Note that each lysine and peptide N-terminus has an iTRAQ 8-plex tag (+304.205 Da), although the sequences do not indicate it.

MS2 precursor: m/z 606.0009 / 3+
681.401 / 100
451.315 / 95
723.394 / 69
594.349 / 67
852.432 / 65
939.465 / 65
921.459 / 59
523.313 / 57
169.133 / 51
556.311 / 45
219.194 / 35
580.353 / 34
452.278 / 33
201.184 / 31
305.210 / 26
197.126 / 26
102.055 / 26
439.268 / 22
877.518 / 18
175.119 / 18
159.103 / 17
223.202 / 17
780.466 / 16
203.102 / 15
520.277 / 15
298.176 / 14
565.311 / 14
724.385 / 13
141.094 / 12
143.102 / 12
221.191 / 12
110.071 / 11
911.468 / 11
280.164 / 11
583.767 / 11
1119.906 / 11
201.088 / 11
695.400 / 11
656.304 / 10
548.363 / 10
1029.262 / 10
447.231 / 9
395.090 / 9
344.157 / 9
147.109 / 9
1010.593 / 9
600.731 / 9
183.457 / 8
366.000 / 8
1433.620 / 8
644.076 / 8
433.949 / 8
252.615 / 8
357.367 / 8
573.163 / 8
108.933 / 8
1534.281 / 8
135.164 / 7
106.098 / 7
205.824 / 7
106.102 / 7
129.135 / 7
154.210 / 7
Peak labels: y1 (451.315), y2 (580.353), y3 (681.401), y4 (780.466), y5 (877.518), y5^2+ (439.268), b1 (452.278), b2 (523.313), b3 (594.349), b4 (723.394), b5 (852.432), b6 (939.465), b6-H2O (921.459), a4 (695.400), a6 (911.468), internal PV-CO (169.133), internal PV (197.126), Imm-E (102.055), cleaved tag (305.210)
What it could be:
1) FAAEESPVTQ(deam)K: 0.99
Mods: deamidation on Q10; Chemical formula: C67[13C]14H130N18[15N]2O26; Monoisotopic mass: 1814.9876 Da; Error: -3.7 ppm; Backbone bonds with an ion: 10 of 10; From protein: Uncharacterized protein (PTTT1_LOCUS50242, A0A8J9SHP5); Position in protein: 5-15; Organism: Phaeodactylum tricornutum

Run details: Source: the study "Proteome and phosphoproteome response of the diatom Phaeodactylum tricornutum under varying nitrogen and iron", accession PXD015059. The sample analysed here came from Phaeodactylum tricornutum. Experimental condition: material: cells. Digested with trypsin. Recorded on LTQ Orbitrap Velos.